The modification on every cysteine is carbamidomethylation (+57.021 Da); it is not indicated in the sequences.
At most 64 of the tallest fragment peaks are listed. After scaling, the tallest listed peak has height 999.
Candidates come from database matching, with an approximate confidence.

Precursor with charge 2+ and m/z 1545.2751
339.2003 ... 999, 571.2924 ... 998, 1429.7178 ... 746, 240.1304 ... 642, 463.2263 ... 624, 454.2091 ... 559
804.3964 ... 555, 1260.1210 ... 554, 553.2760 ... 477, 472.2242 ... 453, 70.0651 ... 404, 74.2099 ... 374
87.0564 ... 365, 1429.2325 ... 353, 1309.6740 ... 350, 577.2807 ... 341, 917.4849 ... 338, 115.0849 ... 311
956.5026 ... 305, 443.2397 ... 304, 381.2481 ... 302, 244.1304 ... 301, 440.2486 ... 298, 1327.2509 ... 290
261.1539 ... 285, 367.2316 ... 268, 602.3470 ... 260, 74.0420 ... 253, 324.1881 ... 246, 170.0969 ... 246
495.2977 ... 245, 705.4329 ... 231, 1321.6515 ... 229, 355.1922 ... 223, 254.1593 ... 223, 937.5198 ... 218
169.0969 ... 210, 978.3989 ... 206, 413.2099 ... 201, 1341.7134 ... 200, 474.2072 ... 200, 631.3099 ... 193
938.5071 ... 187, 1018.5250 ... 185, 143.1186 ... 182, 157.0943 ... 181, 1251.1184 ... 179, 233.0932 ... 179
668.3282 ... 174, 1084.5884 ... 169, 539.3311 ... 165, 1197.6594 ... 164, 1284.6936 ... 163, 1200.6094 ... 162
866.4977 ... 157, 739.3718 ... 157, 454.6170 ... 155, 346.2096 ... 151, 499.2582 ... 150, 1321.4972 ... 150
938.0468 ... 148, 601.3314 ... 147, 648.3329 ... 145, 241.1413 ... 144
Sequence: TMPAAVPAVVFLSGGQSEEEATLNLNAMNK
Chance of being right: 0.99
PTMs: none
Intensity explained: 55%
Backbone bonds with an ion: 16 of 29
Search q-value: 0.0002
Neutral mass: 3088.536 Da
Order not fixed by the main ion series: T1-M2, P3-A5, G15-A21, N24-L25, A27-M28, N29-K30
Peaks accounted for:
70.0651 Imm-P
169.0969 int PA
233.0932 b2
244.1304 y2-NH3
261.1539 y2
339.2003 int PAAV
346.2096 int VVF
367.2316 int VPAV
413.2099 int NLNA
454.2091 b5-H2O
463.2263 y4
472.2242 b5
553.2760 b6-H2O
571.2924 b6
577.2807 y5
668.3282 b7
739.3718 b8
804.3964 y7
917.4849 y8
937.5198 b10
1018.5250 y9
1084.5884 b11
1197.6594 b12
1200.6094 y11-H2O
1251.1184 y24-H2O 2+
1260.1210 y24 2+
1284.6936 b13
1309.6740 y25 2+
1341.7134 b14
1429.2325 y28 2+

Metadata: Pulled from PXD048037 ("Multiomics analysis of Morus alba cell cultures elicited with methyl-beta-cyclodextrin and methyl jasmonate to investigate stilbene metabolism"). Organism of origin: Morus alba. Proteolysis: trypsin. Instrument = 6550 iFunnel Q-TOF LC/MS; fragmentation = CID.